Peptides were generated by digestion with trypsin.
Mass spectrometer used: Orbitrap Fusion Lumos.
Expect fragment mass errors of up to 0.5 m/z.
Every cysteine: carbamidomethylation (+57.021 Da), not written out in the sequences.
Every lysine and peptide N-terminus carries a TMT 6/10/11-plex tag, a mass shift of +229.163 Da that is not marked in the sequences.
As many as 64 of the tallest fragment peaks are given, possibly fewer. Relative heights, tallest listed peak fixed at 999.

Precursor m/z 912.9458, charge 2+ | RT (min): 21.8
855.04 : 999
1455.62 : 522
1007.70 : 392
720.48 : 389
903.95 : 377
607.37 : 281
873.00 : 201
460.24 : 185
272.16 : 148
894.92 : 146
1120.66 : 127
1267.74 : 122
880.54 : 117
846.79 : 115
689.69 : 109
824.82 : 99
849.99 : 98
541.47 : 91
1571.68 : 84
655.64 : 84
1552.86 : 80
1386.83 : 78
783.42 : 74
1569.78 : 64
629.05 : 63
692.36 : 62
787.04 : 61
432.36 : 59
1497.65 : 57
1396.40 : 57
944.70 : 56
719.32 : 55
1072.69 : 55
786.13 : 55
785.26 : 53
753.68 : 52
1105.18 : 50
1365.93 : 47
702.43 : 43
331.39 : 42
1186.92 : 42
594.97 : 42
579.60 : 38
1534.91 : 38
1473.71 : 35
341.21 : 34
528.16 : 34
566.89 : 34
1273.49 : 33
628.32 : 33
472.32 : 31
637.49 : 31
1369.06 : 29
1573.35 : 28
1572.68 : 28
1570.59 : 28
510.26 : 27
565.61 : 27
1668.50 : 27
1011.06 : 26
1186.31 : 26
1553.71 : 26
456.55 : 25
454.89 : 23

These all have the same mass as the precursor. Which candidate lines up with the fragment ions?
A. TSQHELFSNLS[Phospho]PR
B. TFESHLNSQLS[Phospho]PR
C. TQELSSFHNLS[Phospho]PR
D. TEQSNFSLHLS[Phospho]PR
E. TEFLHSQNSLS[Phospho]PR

Answer: E
Count the b and y ions that match: 8 for A, 9 for B, 6 for C, 9 for D and 16 for E.

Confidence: 0.95
Annotated peaks: 272.16 [y2] | 331.39 [b1] | 460.24 [b2] | 607.37 [b3] | 720.48 [b4] | 1072.69 [b7] | 1386.83 [b10] | 1553.71 [b11] | 341.21 [y3-H3PO4] | 541.47 [y5-H3PO4] | 783.42 [y7-H3PO4] | 1007.70 [y9-H3PO4] | 1120.66 [y10-H3PO4] | 1267.74 [y11-H3PO4] | 702.43 [b4-H2O] | 1552.86 [b12-H3PO4] | 692.36 [a4] | 903.95 [p-H2O²⁺]